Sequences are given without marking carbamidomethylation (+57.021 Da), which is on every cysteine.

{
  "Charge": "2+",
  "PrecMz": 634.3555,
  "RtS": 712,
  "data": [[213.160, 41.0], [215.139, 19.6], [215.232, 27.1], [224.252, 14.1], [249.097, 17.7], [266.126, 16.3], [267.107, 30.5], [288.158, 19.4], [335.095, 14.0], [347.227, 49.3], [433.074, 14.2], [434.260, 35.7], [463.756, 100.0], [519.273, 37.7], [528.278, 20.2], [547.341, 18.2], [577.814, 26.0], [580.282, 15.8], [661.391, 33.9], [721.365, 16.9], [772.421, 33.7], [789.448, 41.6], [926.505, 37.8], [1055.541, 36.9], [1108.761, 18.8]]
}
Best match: IVEHQNLSK[Lactyl]K, 80%; else IVEHQNLSKK[Lactyl], 10%
These differ only in where the modification sits.
From protein: ESF1 homolog (ESF1, Q9H501)
Residues: 728-737
Species: Homo sapiens
Observed mass: 1266.696 Da
Fragment annotation (top candidate): {"213.16": "b2", "249.10": "EH-H2O internal", "266.13": "HQ internal", "267.11": "EH internal", "347.23": "y2", "434.26": "y3", "463.76": "y7++", "519.27": "y8-H2O++", "528.28": "y8++", "547.34": "y4", "577.81": "y9++", "661.39": "y5", "721.37": "b6", "772.42": "y6-NH3", "789.45": "y6", "926.51": "y7", "1055.54": "y8"}

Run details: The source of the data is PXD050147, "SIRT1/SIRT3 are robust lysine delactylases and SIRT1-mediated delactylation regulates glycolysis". Species of origin: Homo sapiens. Conditions of this sample: strain: HepG2; material: cells; health: hepatoblastoma; genotype: SIRT1 knockout; extract: lysine lactylation peptide enrichment (pan anti-Kla). The proteins underwent trypsin digestion. Instrument = Q Exactive HF; fragmentation = HCD.